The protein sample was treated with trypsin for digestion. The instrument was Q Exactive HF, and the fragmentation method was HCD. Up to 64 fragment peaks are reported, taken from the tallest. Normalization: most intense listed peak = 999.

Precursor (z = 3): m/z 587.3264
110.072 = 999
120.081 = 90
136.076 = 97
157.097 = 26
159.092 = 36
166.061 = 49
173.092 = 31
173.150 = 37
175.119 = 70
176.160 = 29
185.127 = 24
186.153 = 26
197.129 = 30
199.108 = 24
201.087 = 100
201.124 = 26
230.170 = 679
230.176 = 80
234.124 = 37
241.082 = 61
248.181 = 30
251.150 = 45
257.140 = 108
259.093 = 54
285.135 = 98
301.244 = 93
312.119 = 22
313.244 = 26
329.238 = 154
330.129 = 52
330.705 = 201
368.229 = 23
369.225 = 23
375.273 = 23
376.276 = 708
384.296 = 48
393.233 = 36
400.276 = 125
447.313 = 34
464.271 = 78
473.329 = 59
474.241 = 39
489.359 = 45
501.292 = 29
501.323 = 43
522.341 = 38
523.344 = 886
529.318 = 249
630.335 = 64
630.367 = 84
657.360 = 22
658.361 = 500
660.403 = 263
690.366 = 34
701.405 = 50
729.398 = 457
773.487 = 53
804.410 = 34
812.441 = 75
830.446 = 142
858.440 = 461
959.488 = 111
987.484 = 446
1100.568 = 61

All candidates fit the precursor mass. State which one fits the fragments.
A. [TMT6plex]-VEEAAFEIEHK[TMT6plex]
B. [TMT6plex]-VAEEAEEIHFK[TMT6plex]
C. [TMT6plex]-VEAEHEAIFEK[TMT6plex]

B fits best.

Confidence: confident, 99%
Explained peaks: 110.072 imm(H); 120.081 imm(F); 173.092 int. AE-CO; 201.087 int. AE; 230.170 intact tag; 241.082 int. EE-H2O; 251.150 int. IH; 257.140 int. HF-CO; 259.093 int. EE; 285.135 int. HF; 301.244 a1; 312.119 int. AEE-H2O; 329.238 b1; 330.129 int. AEE; 330.705 y3^2+; 376.276 y1; 400.276 b2; 501.323 a3; 523.344 y2; 529.318 b3; 630.367 a4; 658.361 b4; 660.403 y3; 701.405 a5; 729.398 b5; 773.487 y4; 830.446 a6; 858.440 b6; 959.488 a7; 987.484 b7; 1100.568 b8